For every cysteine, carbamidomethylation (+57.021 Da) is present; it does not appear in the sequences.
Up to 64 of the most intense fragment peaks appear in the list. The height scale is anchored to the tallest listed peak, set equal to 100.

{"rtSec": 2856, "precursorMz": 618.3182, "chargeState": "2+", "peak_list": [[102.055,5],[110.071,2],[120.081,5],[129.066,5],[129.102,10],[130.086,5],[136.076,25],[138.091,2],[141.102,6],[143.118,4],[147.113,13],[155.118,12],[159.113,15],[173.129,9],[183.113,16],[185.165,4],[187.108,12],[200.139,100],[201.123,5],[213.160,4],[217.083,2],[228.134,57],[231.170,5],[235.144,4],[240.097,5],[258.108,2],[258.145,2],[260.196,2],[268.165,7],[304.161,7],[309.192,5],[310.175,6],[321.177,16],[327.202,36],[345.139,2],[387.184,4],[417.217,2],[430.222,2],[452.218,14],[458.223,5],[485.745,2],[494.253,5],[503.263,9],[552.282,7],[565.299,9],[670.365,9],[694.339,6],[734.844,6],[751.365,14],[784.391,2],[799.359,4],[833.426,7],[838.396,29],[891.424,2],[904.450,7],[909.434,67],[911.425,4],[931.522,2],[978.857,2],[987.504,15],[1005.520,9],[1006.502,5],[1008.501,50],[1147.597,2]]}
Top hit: NLVASGELMSSK
P(correct): 99%
Modifications: none; Elemental formula: C51H90N14O19S; Theoretical neutral mass: 1234.6227 Da; Matched intensity: 63%; Backbone bonds with an ion: 9 of 11; Protein's organism: Homo sapiens
Peaks accounted for: 102.055 is imm. E; 129.102 is y1-H2O+; 130.086 is y1-NH3+; 147.113 is y1+; 185.165 is int LV-CO; 200.139 is a2+; 213.160 is int LV; 228.134 is b2+; 258.145 is int VAS; 309.192 is b3-H2O+; 310.175 is b3-NH3+; 321.177 is y3+; 327.202 is b3+; 345.139 is int ASGE; 452.218 is y4+; 565.299 is y5+; 694.339 is y6+; 751.365 is y7+; 838.396 is y8+; 891.424 is y9-H2O+; 909.434 is y9+; 1008.501 is y10+

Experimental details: Organism: Homo sapiens. Acquired with HCD fragmentation.